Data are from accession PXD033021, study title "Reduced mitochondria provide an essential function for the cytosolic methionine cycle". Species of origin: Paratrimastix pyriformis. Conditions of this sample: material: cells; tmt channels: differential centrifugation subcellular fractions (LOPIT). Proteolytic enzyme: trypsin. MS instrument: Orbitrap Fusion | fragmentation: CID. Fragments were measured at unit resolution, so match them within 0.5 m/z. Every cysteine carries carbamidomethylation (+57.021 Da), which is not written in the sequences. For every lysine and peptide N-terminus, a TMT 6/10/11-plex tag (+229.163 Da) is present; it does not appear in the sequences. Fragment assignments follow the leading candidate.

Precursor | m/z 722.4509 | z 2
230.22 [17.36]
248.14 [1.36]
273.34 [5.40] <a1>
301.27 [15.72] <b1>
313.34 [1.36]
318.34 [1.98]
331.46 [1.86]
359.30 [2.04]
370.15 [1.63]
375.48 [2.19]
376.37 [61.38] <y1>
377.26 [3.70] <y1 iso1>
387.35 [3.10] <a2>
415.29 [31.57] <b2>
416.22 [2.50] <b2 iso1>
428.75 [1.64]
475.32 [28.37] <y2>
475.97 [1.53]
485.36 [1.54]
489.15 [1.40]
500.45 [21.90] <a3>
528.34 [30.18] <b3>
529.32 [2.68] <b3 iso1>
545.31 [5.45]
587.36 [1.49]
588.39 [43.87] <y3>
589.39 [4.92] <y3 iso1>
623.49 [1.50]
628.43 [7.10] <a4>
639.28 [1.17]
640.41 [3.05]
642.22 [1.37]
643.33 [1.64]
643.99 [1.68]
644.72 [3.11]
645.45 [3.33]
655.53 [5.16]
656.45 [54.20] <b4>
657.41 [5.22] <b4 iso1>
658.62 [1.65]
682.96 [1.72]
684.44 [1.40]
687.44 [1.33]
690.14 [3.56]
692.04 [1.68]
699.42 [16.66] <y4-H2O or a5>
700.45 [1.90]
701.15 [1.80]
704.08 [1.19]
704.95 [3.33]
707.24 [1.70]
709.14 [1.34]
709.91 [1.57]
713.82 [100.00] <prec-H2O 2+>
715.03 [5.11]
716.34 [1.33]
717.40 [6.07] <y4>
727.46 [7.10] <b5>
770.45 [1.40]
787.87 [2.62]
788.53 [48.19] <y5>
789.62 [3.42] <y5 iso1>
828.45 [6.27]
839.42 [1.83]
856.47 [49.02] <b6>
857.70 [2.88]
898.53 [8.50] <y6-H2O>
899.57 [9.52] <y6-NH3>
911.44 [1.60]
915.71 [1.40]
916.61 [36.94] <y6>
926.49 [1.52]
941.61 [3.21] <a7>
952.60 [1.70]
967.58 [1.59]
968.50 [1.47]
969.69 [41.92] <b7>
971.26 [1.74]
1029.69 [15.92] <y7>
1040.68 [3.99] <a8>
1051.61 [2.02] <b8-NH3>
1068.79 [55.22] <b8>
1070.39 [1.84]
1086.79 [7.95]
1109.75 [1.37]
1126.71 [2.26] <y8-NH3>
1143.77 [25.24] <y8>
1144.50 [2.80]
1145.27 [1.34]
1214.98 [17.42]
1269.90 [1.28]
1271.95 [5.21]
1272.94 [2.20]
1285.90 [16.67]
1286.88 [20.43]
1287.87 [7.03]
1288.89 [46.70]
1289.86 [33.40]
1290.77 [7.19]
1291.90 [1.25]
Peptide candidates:
1. ANLQAELVK 99%
Formula: C59[13C]8H116N14[15N]2O18
Theoretical neutral mass: 1442.8863 Da
Error: +0.7 ppm
Explained intensity: 72%
Cleavages seen: 8 of 8
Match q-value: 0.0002
Protein: Dynamin-related protein (PAPYR_10702, A0ABQ8U805)
Observed mass: 1442.887 Da